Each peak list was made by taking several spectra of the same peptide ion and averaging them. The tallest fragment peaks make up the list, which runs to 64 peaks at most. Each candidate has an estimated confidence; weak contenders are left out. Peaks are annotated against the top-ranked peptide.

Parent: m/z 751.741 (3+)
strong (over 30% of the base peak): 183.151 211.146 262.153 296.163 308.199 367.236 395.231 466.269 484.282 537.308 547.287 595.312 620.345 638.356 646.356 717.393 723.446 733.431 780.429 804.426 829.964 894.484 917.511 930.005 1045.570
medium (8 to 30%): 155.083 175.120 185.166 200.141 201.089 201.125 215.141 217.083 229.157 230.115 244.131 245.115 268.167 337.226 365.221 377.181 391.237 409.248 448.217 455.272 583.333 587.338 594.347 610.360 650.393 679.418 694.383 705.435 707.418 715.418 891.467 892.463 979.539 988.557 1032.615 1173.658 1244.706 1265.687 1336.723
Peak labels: 175.120 -> y1 | 262.153 -> y2 | 377.181 -> y3 | 448.217 -> y4 | 547.287 -> y5 | 646.356 -> y6 | 717.393 -> y7 | 804.426 -> y8 | 917.511 -> y9 | 988.557 -> y10 | 1045.570 -> y11 | 1173.658 -> y12 | 587.338 -> y12²⁺ | 1244.706 -> y13 | 780.429 -> y16²⁺ | 829.964 -> y17²⁺ | 894.484 -> y18²⁺ | 930.005 -> y19²⁺ | 979.539 -> y20²⁺ | 296.163 -> b3 | 395.231 -> b4 | 466.269 -> b5 | 595.312 -> b6 | 694.383 -> b7 | 1265.687 -> b13 | 1336.723 -> b14 | 155.083 -> a2 | 268.167 -> a3 | 367.236 -> a4 | 200.141 -> internal AK | 201.089 -> internal AE | 201.125 -> internal LS | 217.083 -> internal SE
Best match: Q(pyro)AIVAEVSEVAKGALSAVVADSR (confidence 99%)
Modifications: cyclisation to pyroglutamate on Q1
Formula: C97H165N27O34
Theoretical neutral mass: 2252.2012 Da
Source protein: Large ribosomal subunit protein uL10 (rplJ, P0A7J3)
Protein positions: 9-31
Organism: Escherichia coli

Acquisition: The material is from Escherichia coli. Note that fragmentation was by HCD.